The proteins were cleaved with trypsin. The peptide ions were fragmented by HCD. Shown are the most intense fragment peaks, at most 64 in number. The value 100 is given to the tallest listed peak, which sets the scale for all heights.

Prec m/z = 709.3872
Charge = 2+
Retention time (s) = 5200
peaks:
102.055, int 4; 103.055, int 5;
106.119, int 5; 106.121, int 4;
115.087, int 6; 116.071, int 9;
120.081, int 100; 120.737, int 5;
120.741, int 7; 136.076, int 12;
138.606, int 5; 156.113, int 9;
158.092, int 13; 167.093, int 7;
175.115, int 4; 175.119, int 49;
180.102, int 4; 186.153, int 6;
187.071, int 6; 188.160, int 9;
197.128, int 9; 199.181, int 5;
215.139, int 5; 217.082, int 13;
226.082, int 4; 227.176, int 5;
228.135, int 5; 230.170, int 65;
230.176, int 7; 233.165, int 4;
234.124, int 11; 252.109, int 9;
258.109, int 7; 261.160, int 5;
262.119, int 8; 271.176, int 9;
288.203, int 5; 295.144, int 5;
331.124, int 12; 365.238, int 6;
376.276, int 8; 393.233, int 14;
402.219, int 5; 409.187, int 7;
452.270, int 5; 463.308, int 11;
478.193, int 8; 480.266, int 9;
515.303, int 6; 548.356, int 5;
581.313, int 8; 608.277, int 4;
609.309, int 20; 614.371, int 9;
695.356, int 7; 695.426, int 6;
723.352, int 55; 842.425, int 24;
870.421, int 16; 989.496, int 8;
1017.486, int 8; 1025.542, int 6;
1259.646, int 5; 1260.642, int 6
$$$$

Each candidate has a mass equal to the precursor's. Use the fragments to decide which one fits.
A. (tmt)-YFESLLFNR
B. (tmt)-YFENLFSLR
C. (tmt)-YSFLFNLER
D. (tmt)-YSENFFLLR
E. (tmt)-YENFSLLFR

Choice D, (tmt)-YSENFFLLR. Ion matches (b and y): 3 for A, 4 for B, 4 for C, 11 for D and 5 for E.

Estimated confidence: 99%
Ions assigned: {"175.12": "y1", "288.20": "y2", "548.36": "y4", "695.43": "y5", "1025.54": "y8", "393.23": "b1", "480.27": "b2", "609.31": "b3", "723.35": "b4", "870.42": "b5", "1017.49": "b6", "158.09": "y1-17", "271.18": "y2-17", "365.24": "a1", "452.27": "a2", "581.31": "a3", "695.36": "a4", "842.43": "a5", "989.50": "a6", "199.18": "int. LL-28", "217.08": "int. SE", "227.18": "int. LL", "233.17": "int. FL-28", "234.12": "int. NF-28", "261.16": "int. FL", "262.12": "int. NF", "295.14": "int. FF", "331.12": "int. SEN", "409.19": "int. NFF", "478.19": "int. SENF", "102.06": "imm. E", "120.08": "imm. F", "136.08": "imm. Y", "230.17": "intact tag"}